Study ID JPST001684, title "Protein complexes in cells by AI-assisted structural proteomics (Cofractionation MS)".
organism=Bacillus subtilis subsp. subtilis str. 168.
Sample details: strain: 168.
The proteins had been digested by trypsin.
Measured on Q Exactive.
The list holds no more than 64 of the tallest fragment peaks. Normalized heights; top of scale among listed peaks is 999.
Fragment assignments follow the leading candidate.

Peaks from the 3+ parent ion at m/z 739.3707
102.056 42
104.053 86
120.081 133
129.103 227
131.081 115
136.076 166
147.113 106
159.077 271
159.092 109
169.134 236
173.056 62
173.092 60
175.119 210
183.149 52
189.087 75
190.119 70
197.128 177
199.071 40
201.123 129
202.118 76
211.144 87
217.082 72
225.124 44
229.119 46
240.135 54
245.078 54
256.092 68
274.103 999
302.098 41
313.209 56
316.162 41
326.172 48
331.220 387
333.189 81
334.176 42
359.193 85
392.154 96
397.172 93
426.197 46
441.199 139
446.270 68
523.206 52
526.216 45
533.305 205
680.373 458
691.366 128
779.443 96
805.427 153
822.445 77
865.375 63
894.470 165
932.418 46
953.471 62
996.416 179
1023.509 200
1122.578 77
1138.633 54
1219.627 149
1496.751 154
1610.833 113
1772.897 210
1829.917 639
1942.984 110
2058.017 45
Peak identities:
* 175.119 = y1 +R
* 331.220 = y2 +R
* 1138.633 = y9
* 691.366 = y11++ +NE
* 1496.751 = y12 +D
* 805.427 = y13++ +L
* 1772.897 = y14 +Y
* 1829.917 = y15 +G
* 2058.017 = y17 +DL
* 159.077 = b2 +TG
* 274.103 = b3 +D
* 313.209 = y2-H2O
* 256.092 = b3-H2O
* 426.197 = b5-H2O
* 131.081 = a2
* 173.056 = internal GD
* 201.123 = internal DL-CO
* 229.119 = internal DL
* 334.176 = internal LGY
* 102.056 = imm. E
* 120.081 = imm. F
* 136.076 = imm. Y
Leading candidate: TGDLGYLDNEGFLYVLDRR (99%)
Mods: none | Molecular formula: C99H150N26O32 | Calculated mass: 2215.0909 Da | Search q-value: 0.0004 | Species: Bacillus subtilis | Order not shown by the fragments: T1-G2, N9-E10, G11-D17